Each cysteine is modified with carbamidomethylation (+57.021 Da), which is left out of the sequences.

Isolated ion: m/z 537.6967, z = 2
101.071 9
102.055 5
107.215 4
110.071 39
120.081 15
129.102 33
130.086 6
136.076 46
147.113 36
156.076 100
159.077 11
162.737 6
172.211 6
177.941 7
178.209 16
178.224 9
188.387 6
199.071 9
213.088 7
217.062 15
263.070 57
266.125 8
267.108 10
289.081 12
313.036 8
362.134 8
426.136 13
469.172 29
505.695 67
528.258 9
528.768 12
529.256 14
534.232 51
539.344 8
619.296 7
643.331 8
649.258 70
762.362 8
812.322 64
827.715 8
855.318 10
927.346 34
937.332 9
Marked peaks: 156.08 y1 +H; 534.23 y4 +SYQ; 649.26 y5 +D; 812.32 y6 +Y; 927.35 y7 +D; 263.07 b2 +M(+15.99)D; 426.14 b3 +Y; 266.13 y2-H2O; 267.11 y2-NH3; 199.07 b2-CH4SO; 362.13 b3-CH4SO; 855.32 b7-CH4SO; 505.70 precursor-CH4SO²⁺; 101.07 imm. Q; 110.07 imm. H; 136.08 imm. Y
Assignment: M(+15.99)DYDSYQH
Est. probability: 0.99
Competing matches: nothing close
PTMs: oxidation on M1
Chemical formula: C45H59N11O18S
Backbone bonds with an ion: 5 of 7
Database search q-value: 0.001
Termini: one end was not made by the enzyme

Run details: Recorded for this sample: run type: standard; material: synthetic tryptic peptide pool. Acquisition details: instrument Orbitrap Fusion ETD, fragmentation HCD. Origin: chemical peptide synthesis.